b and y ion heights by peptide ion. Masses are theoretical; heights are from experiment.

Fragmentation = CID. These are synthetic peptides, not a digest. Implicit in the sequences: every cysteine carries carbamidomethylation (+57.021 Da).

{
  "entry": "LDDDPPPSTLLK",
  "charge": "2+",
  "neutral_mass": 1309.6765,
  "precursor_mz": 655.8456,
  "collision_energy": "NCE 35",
  "ms2": {"229.118": [7, "b2"], "344.145": [6, "b3"], "378.237": [2, "y7 2+"], "426.763": [25, "y8 2+"], "459.172": [52, "b4"], "474.329": [1, "y4"], "484.277": [1, "y9 2+"], "541.790": [2, "y10 2+"], "556.225": [7, "b5"], "599.304": [4, "y11 2+"], "755.466": [22, "y7"], "852.519": [100, "y8"], "967.546": [6, "y9"], "1082.573": [9, "y10"], "1164.578": [3, "b11"], "1197.600": [1, "y11"]}
}

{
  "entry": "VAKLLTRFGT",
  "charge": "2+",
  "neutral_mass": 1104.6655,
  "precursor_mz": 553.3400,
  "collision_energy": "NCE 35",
  "ms2": {"171.113": [2, "b2"], "263.192": [5, "b5 2+"], "299.208": [11, "b3"], "313.715": [1, "b6 2+"], "324.155": [1, "y3"], "347.698": [2, "y6 2+"], "391.766": [12, "b7 2+"], "404.240": [3, "y7 2+"], "412.292": [47, "b4"], "465.300": [13, "b8 2+"], "468.287": [79, "y8 2+"], "480.257": [30, "y4"], "493.811": [26, "b9 2+"], "503.806": [36, "y9 2+"], "525.376": [32, "b5"], "581.304": [48, "y5"], "626.424": [24, "b6"], "694.388": [100, "y6"], "782.525": [14, "b7"], "807.472": [81, "y7"], "929.593": [2, "b8"], "935.567": [8, "y8"], "986.615": [3, "b9"], "1006.604": [1, "y9"]}
}

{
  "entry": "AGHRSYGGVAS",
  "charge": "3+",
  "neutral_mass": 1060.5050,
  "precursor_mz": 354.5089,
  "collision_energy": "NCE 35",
  "ms2": {"106.050": [3, "y1"], "177.087": [1, "y2"], "276.155": [10, "y3"], "333.177": [1, "y4"], "336.664": [3, "b6 2+"], "393.686": [2, "b8 2+"], "443.220": [20, "b9 2+"], "467.230": [2, "y9 2+"], "478.738": [100, "b10 2+"], "495.741": [3, "y10 2+"]}
}

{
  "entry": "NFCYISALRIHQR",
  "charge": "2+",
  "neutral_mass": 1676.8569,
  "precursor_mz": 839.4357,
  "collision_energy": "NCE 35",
  "ms2": {"262.119": [6, "b2"], "303.178": [9, "y2"], "422.149": [46, "b3"], "440.236": [31, "y3"], "490.791": [6, "y8 2+"], "547.333": [11, "y9 2+"], "553.320": [43, "y4"], "563.279": [6, "b9 2+"], "585.213": [14, "b4"], "628.865": [17, "y10 2+"], "688.351": [14, "b11 2+"], "698.297": [14, "b5"], "709.422": [31, "y5"], "752.380": [23, "b12 2+"], "782.414": [20, "y12 2+"], "785.329": [20, "b6"], "822.506": [100, "y6"], "856.366": [3, "b7"], "893.543": [6, "y7"], "980.575": [11, "y8"], "1093.659": [6, "y9"], "1125.551": [43, "b9"], "1238.635": [31, "b10"], "1256.722": [6, "y10"], "1375.694": [31, "b11"], "1503.753": [60, "b12"]}
}

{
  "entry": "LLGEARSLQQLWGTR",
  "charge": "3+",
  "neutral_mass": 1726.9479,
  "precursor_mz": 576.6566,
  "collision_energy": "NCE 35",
  "ms2": {"227.175": [6, "b2"], "333.188": [5, "y3"], "413.239": [1, "b4"], "484.780": [3, "b9 2+"], "519.267": [11, "y4"], "548.809": [9, "b10 2+"], "605.351": [7, "b11 2+"], "622.847": [2, "y10 2+"], "632.352": [3, "y5"], "658.365": [8, "y11 2+"], "698.391": [6, "b12 2+"], "722.886": [2, "y12 2+"], "751.397": [100, "y13 2+"], "760.410": [3, "y6"], "807.939": [7, "y14 2+"], "888.469": [1, "y7"]}
}

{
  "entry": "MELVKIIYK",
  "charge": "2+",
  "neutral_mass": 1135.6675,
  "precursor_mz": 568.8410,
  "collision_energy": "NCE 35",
  "ms2": {"261.090": [38, "b2"], "310.176": [16, "y2"], "332.723": [2, "y5 2+"], "374.174": [30, "b3"], "382.257": [2, "y6 2+"], "423.260": [8, "y3"], "438.799": [100, "y7 2+"], "473.243": [10, "b4"], "495.788": [6, "b8 2+"], "503.321": [12, "y8 2+"], "536.344": [26, "y4"], "601.338": [2, "b5"], "664.439": [46, "y5"], "714.422": [14, "b6"], "763.508": [36, "y6"], "827.506": [18, "b7"], "876.592": [66, "y7"], "990.569": [20, "b8"], "1005.634": [16, "y8"]}
}

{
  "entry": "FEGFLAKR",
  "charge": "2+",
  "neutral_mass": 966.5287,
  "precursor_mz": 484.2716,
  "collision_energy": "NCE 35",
  "ms2": {"175.119": [5, "y1"], "244.171": [2, "y4 2+"], "277.118": [31, "b2"], "303.214": [2, "y2"], "334.140": [14, "b3"], "346.216": [75, "y6 2+"], "374.251": [12, "y3"], "397.216": [2, "b7 2+"], "410.737": [52, "y7 2+"], "487.335": [2, "y4"], "634.404": [9, "y5"], "665.329": [1, "b6"], "691.425": [100, "y6"], "793.424": [1, "b7"], "820.468": [7, "y7"]}
}

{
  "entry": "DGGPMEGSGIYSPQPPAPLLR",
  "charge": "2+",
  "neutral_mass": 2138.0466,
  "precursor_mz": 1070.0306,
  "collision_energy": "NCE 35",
  "ms2": {"498.340": [12, "y4"], "569.377": [3, "y5"], "587.213": [5, "b6"], "644.234": [1, "b7"], "666.430": [4, "y6"], "731.266": [3, "b8"], "763.482": [100, "y7"], "788.288": [2, "b9"], "841.449": [2, "y16 2+"], "891.541": [2, "y8"], "901.372": [17, "b10"], "955.496": [11, "y18 2+"], "984.006": [10, "y19 2+"], "988.594": [57, "y9"], "1012.517": [5, "y20 2+"], "1075.626": [38, "y10"], "1151.467": [24, "b12"], "1238.689": [48, "y11"], "1351.773": [6, "y12"], "1376.579": [39, "b14"], "1408.795": [13, "y13"], "1473.631": [2, "b15"], "1495.827": [5, "y14"], "1552.848": [20, "y15"], "1641.721": [9, "b17"], "1681.891": [3, "y16"], "1851.858": [1, "b19"], "1964.942": [4, "b20"]}
}

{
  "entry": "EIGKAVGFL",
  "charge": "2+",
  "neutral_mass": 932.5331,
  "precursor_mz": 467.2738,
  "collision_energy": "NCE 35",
  "ms2": {"132.102": [3, "y1"], "243.134": [8, "b2"], "279.170": [12, "y2"], "336.192": [100, "y3"], "346.211": [6, "y7 2+"], "401.727": [6, "b8 2+"], "435.260": [20, "y4"], "506.297": [28, "y5"], "598.356": [5, "b6"], "634.392": [3, "y6"], "691.414": [43, "y7"], "802.446": [8, "b8"]}
}

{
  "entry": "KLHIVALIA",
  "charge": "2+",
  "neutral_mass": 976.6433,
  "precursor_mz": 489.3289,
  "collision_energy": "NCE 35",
  "ms2": {"203.139": [6, "y2"], "379.245": [2, "b3"], "387.260": [2, "y4"], "388.263": [10, "b7 2+"], "444.805": [100, "b8 2+"], "591.398": [5, "b5"], "662.435": [2, "b6"], "775.519": [15, "b7"], "888.603": [1, "b8"]}
}

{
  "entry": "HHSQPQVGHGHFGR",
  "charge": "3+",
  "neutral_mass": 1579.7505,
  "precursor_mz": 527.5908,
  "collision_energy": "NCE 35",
  "ms2": {"175.119": [1, "y1"], "232.140": [2, "y2"], "258.638": [1, "y4 2+"], "275.125": [29, "b2"], "287.148": [1, "y5 2+"], "355.678": [8, "y6 2+"], "358.167": [4, "b6 2+"], "379.209": [4, "y3"], "384.188": [6, "y7 2+"], "407.701": [3, "b7 2+"], "433.723": [3, "y8 2+"], "436.212": [3, "b8 2+"], "490.216": [12, "b4"], "497.752": [2, "y9 2+"], "504.742": [10, "b9 2+"], "516.268": [36, "y4"], "546.278": [38, "y10 2+"], "573.289": [18, "y5"], "601.782": [16, "b11 2+"], "610.308": [4, "y11 2+"], "653.824": [100, "y12 2+"], "675.316": [2, "b12 2+"], "703.827": [2, "b13 2+"], "710.348": [6, "y6"], "715.327": [3, "b6"], "722.353": [17, "y13 2+"], "767.370": [12, "y7"], "814.395": [3, "b7"], "866.438": [3, "y8"], "871.417": [4, "b8"], "1091.549": [3, "y10"]}
}

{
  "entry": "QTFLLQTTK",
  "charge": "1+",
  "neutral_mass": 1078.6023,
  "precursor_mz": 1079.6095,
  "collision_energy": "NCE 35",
  "ms2": {"349.208": [24, "y3"], "377.182": [4, "b3"], "477.267": [77, "y4"], "490.266": [19, "b4"], "590.351": [100, "y5"], "603.350": [28, "b5"], "703.435": [53, "y6"], "731.409": [32, "b6"], "832.456": [21, "b7"], "850.503": [73, "y7"], "933.504": [51, "b8"], "951.551": [23, "y8"]}
}

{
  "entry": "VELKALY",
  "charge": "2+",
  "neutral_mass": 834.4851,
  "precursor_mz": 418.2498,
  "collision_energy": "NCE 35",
  "ms2": {"182.081": [17, "y1"], "229.118": [45, "b2"], "295.165": [2, "y2"], "327.713": [2, "b6 2+"], "342.202": [4, "b3"], "494.297": [9, "y4"], "541.334": [1, "b5"], "607.381": [100, "y5"], "654.419": [28, "b6"], "736.424": [11, "y6"]}
}